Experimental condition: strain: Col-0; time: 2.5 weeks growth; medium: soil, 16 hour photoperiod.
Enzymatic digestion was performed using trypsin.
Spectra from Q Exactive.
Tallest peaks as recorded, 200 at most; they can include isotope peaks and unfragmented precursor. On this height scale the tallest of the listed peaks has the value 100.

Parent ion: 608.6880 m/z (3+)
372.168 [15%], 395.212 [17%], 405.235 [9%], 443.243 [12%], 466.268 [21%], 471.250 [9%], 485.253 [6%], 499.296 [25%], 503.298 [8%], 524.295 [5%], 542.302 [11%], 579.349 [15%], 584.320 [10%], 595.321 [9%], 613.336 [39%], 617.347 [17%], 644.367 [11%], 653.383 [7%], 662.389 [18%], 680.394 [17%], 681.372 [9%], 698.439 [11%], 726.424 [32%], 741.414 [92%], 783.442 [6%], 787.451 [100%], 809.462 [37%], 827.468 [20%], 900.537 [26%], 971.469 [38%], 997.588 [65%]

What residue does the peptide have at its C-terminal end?
K = lysine.

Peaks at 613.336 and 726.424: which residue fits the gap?
Gap of 113.088 observed, consistent with residue mass 113.084 for leucine or isoleucine (L/I).

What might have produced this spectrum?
{"FPPTVALTPIVANWIGK": "very high, 99%"}

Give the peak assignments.
- 372.168: internal ANW
- 466.268: internal PPTVA
- 485.253: internal ANWI
- 499.296: y9++
- 503.298: y4+
- 524.295: b5-H2O+
- 542.302: b5+
- 579.349: internal PPTVAL
- 595.321: b6-H2O+
- 613.336: b6+
- 617.347: y5+
- 681.372: internal PIVANW
- 726.424: b7+
- 787.451: y7+
- 809.462: b8-H2O+
- 827.468: b8+
- 900.537: y8+
- 997.588: y9+

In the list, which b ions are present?
b5, b6, b7 and b8.

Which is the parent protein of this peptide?
(thale cress) hypothetical protein (AT9943_LOCUS7823, A0A7G2EE86), residues 175 to 191 (shared; other genes: 3).